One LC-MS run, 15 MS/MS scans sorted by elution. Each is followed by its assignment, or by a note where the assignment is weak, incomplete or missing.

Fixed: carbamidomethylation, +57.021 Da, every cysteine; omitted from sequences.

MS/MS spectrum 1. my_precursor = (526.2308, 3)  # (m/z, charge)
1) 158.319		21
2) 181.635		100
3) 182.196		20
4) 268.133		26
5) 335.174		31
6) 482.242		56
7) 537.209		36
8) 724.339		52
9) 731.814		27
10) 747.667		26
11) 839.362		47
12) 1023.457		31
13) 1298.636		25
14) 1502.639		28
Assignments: 335.174 = y3 | 482.242 = y4 | 724.339 = y6 | 839.362 = y7 | 1023.457 = y9 | 731.814 = y13 2+ | 537.209 = b5-NH3
Peptide call: NSTHNPSDNQFGMK
Probability correct: 0.90
Elemental formula: C64H97N21O24S
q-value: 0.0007

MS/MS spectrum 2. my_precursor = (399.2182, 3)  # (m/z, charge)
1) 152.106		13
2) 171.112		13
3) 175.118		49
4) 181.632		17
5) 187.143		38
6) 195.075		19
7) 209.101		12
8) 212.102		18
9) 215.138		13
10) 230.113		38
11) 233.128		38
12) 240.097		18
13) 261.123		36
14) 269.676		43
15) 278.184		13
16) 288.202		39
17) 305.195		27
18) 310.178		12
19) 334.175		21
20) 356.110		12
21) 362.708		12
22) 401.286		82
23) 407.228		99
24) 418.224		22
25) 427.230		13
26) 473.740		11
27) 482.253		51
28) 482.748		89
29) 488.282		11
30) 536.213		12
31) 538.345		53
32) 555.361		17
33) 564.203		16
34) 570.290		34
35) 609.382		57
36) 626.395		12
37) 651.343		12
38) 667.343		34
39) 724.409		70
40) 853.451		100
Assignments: 175.118 = y1 | 288.202 = y2 | 401.286 = y3 | 538.345 = y4 | 269.676 = y4 2+ | 609.382 = y5 | 305.195 = y5 2+ | 724.409 = y6 | 362.708 = y6 2+ | 853.451 = y7 | 427.230 = y7 2+ | 215.138 = b2 | 418.224 = y7-H2O 2+ | 482.253 = y8-H2O 2+ | 482.748 = y8-NH3 2+ | 187.143 = a2 | 209.101 = AH internal | 212.102 = TQ-H2O internal | 230.113 = TQ internal
Peptide call: LTQEDAHLIR
Probability correct: 0.99
Elemental formula: C51H86N16O17
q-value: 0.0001

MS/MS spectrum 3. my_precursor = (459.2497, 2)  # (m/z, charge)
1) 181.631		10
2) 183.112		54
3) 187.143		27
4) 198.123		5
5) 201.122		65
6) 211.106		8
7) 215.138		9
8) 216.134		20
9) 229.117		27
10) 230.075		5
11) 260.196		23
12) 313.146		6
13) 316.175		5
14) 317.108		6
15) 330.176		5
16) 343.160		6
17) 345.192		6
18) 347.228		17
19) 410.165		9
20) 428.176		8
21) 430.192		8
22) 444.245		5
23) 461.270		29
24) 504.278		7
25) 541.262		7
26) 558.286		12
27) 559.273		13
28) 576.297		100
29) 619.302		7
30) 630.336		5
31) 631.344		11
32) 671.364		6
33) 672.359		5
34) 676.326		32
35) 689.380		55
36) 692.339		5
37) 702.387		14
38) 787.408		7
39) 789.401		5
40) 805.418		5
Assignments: 260.196 = y2 | 347.228 = y3 | 461.270 = y4 | 576.297 = y5 | 689.380 = y6 | 345.192 = y6 2+ | 229.117 = b2 | 444.245 = y4-NH3 | 558.286 = y5-H2O | 559.273 = y5-NH3 | 671.364 = y6-H2O | 672.359 = y6-NH3 | 211.106 = b2-H2O | 201.122 = a2 | 198.123 = SK-H2O internal | 216.134 = SK internal | 230.075 = DN internal | 317.108 = DNS internal | 330.176 = NSK internal | 343.160 = IDN internal | 430.192 = IDNS internal
Peptide call: EVIDNSKL
Probability correct: 0.99
Elemental formula: C39H68N10O15
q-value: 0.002

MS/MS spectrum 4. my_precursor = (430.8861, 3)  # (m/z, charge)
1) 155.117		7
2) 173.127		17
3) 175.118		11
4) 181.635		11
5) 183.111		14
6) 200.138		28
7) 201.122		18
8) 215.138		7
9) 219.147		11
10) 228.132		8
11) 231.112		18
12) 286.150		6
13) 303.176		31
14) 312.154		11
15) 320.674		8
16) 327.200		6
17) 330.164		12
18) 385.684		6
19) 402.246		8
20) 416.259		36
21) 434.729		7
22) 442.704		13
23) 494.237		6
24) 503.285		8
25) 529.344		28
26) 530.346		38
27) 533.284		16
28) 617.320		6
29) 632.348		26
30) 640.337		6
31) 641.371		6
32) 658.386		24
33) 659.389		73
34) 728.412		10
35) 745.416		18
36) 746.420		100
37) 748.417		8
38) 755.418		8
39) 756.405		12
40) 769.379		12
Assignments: 503.285 = y4 | 640.337 = y5 | 320.674 = y5 2+ | 769.379 = y6 | 434.729 = y7 2+ | 385.684 = b6-H2O 2+ | 442.704 = b7-H2O 2+
Peptide call: QFFVEHNIEK
Probability correct: 0.90
Elemental formula: C60H87N15O17
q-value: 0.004

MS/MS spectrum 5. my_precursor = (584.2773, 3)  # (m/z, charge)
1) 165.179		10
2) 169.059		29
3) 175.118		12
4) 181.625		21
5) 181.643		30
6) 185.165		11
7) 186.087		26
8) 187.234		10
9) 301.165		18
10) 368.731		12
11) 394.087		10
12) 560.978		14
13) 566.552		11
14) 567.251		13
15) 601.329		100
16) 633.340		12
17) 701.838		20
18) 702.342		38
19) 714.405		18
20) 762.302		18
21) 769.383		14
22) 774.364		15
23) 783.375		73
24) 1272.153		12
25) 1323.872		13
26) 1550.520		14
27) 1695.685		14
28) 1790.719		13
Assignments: 175.118 = y1 | 601.329 = y5 | 301.165 = y5 2+ | 714.405 = y6 | 701.838 = y12 2+ | 783.375 = y13 2+ | 186.087 = b2 | 774.364 = y13-H2O 2+ | 169.059 = b2-NH3 | 567.251 = b10-NH3 2+
Peptide call: GQYSDENDKIPLTDR
Probability correct: 0.90
Elemental formula: C73H115N21O29
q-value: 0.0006

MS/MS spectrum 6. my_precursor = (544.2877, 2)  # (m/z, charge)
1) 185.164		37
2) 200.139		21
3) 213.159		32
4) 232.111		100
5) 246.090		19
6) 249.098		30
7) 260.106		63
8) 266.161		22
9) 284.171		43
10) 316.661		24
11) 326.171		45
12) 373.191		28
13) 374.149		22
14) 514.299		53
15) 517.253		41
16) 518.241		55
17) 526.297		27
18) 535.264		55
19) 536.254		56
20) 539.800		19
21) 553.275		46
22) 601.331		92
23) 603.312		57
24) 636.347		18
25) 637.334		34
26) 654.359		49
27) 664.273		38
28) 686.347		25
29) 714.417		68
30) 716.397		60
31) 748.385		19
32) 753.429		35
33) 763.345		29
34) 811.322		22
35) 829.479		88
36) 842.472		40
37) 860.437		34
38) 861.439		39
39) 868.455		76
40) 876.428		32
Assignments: 601.331 = y5 | 714.417 = y6 | 842.472 = y7 | 246.090 = b2 | 374.149 = b3
Peptide call: MNQILNAQR
Probability correct: 0.90
Elemental formula: C44H78N16O14S
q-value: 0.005

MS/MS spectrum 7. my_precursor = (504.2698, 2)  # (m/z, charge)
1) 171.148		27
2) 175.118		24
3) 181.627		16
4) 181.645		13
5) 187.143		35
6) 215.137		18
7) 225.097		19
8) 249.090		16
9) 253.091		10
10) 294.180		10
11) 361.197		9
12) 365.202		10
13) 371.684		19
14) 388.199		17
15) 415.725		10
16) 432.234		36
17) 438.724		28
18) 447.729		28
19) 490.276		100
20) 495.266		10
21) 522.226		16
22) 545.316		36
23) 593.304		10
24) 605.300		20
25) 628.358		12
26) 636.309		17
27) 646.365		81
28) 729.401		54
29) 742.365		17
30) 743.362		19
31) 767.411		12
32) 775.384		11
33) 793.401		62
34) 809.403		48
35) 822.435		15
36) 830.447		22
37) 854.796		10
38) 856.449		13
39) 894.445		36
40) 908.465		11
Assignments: 175.118 = y1 | 361.197 = y2 | 432.234 = y3 | 545.316 = y4 | 646.365 = y5 | 793.401 = y6 | 894.445 = y7 | 447.729 = y7 2+ | 215.137 = b2 | 628.358 = y5-H2O | 729.401 = y6-CH4SO | 775.384 = y6-H2O | 388.199 = y6-H2O 2+ | 830.447 = y7-CH4SO | 415.725 = y7-CH4SO 2+ | 438.724 = y7-H2O 2+ | 187.143 = a2 | 495.266 = parent-H2O 2+ | 249.090 = TM[Oxidation] internal
Peptide call: ITM[Oxidation]TLAWR
Probability correct: 0.99
Elemental formula: C45H74N12O12S
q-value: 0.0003

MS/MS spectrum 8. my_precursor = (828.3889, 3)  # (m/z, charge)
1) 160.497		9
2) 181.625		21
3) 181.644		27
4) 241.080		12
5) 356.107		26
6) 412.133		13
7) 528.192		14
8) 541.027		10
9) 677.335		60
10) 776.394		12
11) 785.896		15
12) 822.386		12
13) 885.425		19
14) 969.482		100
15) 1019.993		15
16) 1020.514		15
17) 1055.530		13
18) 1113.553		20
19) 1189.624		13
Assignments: 677.335 = y5 | 776.394 = y6 | 1189.624 = y9 | 885.425 = y14 2+ | 969.482 = y16 2+ | 1019.993 = y17 2+ | 1055.530 = y18 2+ | 241.080 = b2-H2O | 356.107 = b3-H2O | 528.192 = b5-H2O | 822.386 = parent-H2O 3+
Peptide call: EEDATPASLHQDHYLVPYNQR
Probability correct: 0.90
Elemental formula: C108H159N31O37
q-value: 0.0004

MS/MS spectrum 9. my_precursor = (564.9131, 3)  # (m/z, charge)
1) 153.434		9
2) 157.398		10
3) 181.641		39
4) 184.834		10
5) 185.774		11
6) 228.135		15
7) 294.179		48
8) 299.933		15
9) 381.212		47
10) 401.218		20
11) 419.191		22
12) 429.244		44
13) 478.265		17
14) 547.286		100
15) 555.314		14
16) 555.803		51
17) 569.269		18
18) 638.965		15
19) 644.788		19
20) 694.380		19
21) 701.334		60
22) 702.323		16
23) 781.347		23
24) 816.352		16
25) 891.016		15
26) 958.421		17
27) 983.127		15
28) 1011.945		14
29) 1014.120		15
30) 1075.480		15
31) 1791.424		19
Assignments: 401.218 = y3 | 701.334 = y5 | 816.352 = y6 | 1075.480 = y8 | 644.788 = y10 2+ | 781.347 = y12 2+
Peptide call: MCLNVMQDHYPER
Probability correct: 0.99
Elemental formula: C70H109N21O22S3
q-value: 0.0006

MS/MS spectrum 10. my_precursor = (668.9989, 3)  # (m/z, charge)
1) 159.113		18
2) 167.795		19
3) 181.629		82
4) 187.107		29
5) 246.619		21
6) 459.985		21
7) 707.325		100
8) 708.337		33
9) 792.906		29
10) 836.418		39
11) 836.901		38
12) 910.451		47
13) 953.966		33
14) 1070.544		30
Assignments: 1070.544 = y10 | 792.906 = y15 2+ | 836.418 = y16 2+ | 187.107 = b2 | 707.325 = b7 | 159.113 = a2
Peptide call: VSFSTANEVHIIPSSDSSK
Probability correct: 0.90
Elemental formula: C86H137N23O32
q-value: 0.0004

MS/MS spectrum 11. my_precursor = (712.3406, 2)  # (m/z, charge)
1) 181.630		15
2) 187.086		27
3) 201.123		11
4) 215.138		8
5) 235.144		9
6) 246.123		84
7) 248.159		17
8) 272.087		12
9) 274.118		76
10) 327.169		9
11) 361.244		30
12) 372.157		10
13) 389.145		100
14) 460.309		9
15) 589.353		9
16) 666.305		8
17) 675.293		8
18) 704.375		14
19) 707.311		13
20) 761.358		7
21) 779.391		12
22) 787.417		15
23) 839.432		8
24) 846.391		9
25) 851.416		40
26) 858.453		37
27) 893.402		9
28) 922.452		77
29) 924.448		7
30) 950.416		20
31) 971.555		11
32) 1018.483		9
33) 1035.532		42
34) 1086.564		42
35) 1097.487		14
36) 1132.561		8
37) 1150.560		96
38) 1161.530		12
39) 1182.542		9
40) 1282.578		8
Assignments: 248.159 = y2 | 361.244 = y3 | 460.309 = y4 | 589.353 = y5 | 704.375 = y6 | 851.416 = y7 | 922.452 = y8 | 1035.532 = y9 | 1150.560 = y10 | 274.118 = b2 | 389.145 = b3 | 787.417 = y7-CH4SO | 858.453 = y8-CH4SO | 1086.564 = y10-CH4SO | 1132.561 = y10-H2O | 246.123 = a2 | 215.138 = LT internal
Peptide call: SWDLAM[Oxidation]DEVLTK
Probability correct: 0.99
Elemental formula: C62H98N14O22S
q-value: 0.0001

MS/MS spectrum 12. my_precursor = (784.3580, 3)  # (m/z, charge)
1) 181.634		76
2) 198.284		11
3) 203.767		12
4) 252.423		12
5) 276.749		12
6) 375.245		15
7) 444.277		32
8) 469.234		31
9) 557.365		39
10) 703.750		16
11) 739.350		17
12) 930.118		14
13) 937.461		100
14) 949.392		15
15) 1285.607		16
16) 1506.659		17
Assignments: 739.350 = y7 | 937.461 = y9 | 469.234 = y9 2+ | 1285.607 = y12
Peptide call: VGYFSM[Oxidation]HDINSFPTESGFATK
Probability correct: 0.60
Alternative assignments: none of these (0.40)

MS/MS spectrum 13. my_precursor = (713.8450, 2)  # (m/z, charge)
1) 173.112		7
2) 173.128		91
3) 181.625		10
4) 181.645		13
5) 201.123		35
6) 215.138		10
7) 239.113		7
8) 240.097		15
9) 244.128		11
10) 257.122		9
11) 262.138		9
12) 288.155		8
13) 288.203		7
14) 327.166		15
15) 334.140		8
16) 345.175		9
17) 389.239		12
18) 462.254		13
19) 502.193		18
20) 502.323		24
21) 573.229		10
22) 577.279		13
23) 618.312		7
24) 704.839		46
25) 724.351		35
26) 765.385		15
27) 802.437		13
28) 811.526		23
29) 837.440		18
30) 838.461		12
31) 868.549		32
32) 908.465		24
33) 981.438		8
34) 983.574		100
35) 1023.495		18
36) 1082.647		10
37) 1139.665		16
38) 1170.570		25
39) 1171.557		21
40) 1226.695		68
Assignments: 262.138 = y2 | 462.254 = y4 | 577.279 = y5 | 724.351 = y6 | 837.440 = y7 | 908.465 = y8 | 1023.495 = y9 | 1170.570 = y10 | 257.122 = b2 | 244.128 = y2-H2O | 239.113 = b2-H2O | 240.097 = b2-NH3 | 502.193 = b4-NH3 | 573.229 = b5-NH3 | 704.839 = parent-H2O 2+ | 334.140 = FDA internal
Peptide call: QQFDAIFDSLDK
Probability correct: 0.99
Elemental formula: C64H95N15O22
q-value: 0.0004

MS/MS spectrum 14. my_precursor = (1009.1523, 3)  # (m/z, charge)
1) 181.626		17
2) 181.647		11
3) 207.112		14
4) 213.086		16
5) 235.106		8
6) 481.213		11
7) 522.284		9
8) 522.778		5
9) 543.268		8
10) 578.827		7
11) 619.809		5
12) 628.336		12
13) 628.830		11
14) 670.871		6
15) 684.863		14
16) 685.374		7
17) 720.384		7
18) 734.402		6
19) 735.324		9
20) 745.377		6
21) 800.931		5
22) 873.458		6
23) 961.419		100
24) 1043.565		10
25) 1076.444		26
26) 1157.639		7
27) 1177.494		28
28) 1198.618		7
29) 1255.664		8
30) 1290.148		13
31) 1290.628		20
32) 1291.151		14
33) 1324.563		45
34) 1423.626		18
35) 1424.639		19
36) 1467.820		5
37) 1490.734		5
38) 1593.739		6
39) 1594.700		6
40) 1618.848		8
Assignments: 735.324 = y7 | 961.419 = y9 | 481.213 = y9 2+ | 1076.444 = y10 | 1177.494 = y11 | 1324.563 = y12 | 1423.626 = y13 | 1593.739 = y15 | 1290.148 = y24 2+ | 235.106 = b2 | 745.377 = b14 2+ | 207.112 = a2 | 213.086 = PD internal | 1424.639 = y13 13C
Peptide call: YAPDPPITHNVNIGIVFTDPESSEEAGR
Probability correct: 0.90
Elemental formula: C133H201N35O46
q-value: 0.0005

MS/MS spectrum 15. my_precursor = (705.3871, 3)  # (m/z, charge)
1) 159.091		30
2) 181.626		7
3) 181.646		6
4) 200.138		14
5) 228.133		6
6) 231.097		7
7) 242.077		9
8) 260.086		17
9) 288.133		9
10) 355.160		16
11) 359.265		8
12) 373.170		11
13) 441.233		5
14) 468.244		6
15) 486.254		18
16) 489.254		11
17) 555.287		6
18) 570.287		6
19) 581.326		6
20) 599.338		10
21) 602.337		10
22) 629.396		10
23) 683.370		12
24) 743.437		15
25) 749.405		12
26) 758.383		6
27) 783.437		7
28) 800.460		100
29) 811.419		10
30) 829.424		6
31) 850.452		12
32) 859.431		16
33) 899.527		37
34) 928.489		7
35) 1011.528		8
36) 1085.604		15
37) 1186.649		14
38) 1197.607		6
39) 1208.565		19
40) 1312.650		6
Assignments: 359.265 = y3 | 629.396 = y6 | 743.437 = y7 | 800.460 = y8 | 899.527 = y9 | 1085.604 = y10 | 1186.649 = y11 | 260.086 = b3 | 373.170 = b4 | 486.254 = b5 | 599.338 = b6 | 829.424 = b8 | 928.489 = b9 | 783.437 = y8-NH3 | 749.405 = y14-H2O 2+ | 242.077 = b3-H2O | 355.160 = b4-H2O | 468.244 = b5-H2O | 581.326 = b6-H2O | 811.419 = b8-H2O | 1011.528 = b10-H2O | 1197.607 = b11-H2O | 231.097 = TE internal | 288.133 = TW internal | 159.091 = imm(W)
Peptide call: DGSLLITEVTWVGNGNVLVK
Probability correct: 0.99
Elemental formula: C95H156N24O30
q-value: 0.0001

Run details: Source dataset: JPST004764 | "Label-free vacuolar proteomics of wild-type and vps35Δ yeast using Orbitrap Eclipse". Species: Saccharomyces cerevisiae. Sample conditions: strain: BY4741; material: isolated vacuoles; genotype: vps35 deletion; time: stationary phase. Digestion protease: trypsin. The fragmentation method was HCD, and the measurements were made on Orbitrap Eclipse.